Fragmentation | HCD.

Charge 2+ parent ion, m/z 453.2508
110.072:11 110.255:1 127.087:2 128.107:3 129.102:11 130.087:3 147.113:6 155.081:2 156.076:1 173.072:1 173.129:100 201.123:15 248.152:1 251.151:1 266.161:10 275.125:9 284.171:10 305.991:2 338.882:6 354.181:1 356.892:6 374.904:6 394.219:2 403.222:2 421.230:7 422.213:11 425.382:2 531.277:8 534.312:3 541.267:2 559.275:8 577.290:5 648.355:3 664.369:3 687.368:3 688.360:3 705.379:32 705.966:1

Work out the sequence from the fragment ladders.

Precursor m/z = 453.2508, charge = 2+, neutral mass = 904.487 Da.

Reading from the C-terminal end, the y series starts at water plus a proton (19.018):
y1 147.113: +128.095 = K
y2 284.171: +137.058 = H
y3 421.230: +137.059 = H
y4 534.312: +113.082 = L/I
y5 648.355: +114.043 = N
y6 705.379: +57.024 = G
Between the last y ion and the whole peptide (MH+): 200.12 = a gap that may be L/I + S, or T + V (this step gives no order)

Partial sequence: [200.12]GNLHHK. Any L could be I.

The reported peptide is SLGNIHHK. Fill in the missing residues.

200.12: SL, 200.116 by calculation
Calculated mass 904.488 Da; observed 904.487 Da.

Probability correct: 99%
Annotated peaks: 147.113 (y1) | 284.171 (y2) | 421.230 (y3) | 534.312 (y4) | 648.355 (y5) | 705.379 (y6) | 201.123 (b2) | 129.102 (y1-H2O) | 130.087 (y1-NH3) | 266.161 (y2-H2O) | 403.222 (y3-H2O) | 173.129 (a2) | 251.151 (internal IH) | 275.125 (internal HH) | 422.213 (internal GNIH) | 110.072 (imm. H)